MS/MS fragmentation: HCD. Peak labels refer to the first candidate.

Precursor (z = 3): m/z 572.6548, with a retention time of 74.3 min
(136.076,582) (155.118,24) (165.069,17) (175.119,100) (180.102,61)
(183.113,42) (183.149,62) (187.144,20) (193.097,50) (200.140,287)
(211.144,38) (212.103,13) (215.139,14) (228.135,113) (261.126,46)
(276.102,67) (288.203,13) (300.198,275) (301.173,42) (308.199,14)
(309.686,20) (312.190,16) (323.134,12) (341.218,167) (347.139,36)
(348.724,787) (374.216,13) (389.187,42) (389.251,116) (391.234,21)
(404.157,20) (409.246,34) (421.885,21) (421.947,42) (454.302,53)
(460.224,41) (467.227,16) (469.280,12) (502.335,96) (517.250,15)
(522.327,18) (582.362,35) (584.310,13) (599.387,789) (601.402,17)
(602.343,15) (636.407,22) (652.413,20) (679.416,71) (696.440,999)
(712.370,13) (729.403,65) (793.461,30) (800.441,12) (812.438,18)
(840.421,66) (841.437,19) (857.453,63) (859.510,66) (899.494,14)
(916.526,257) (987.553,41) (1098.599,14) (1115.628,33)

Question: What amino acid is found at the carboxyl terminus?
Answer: Arginine, written R.

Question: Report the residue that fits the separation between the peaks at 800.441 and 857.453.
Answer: Peak-to-peak difference 57.012; matches glycine (G), residue mass 57.021.

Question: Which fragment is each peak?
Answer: y1 175.119 | y2 288.203 | y3 389.251 | y4 502.335 | y5 599.387 | y5²⁺ 300.198 | y6 696.440 | y6²⁺ 348.724 | y7 859.510 | y8 916.526 | y10 1115.628 | b2 228.135 | b3 341.218 | b4 454.302 | b6 729.403 | b7 800.441 | b8 857.453 | y5-NH3 582.362 | y6-NH3 679.416 | y8-NH3 899.494 | y10-NH3 1098.599 | b5-NH3 584.310 | b6-NH3 712.370 | b8-CH4SO 793.461 | b8-NH3 840.421 | a2 200.140 | int. PI-CO 183.149 | int. IT-CO 187.144 | int. PI 211.144 | int. IT 215.139 | int. LM(ox) 261.126 | int. M(ox)Q 276.102 | int. PPI 308.199 | int. PIT 312.190 | int. M(ox)QA 347.139 | int. LM(ox)Q 389.187 | int. M(ox)QAG 404.157 | int. PPIT 409.246 | int. LM(ox)QA 460.224 | int. PPITI 522.327 | imm Y 136.076

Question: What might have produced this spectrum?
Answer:
1. NLILM(ox)QAGYPPITIR, firm, 99%

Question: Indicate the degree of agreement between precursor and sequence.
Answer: Calculated m/z: 572.6553; error: -0.8 ppm.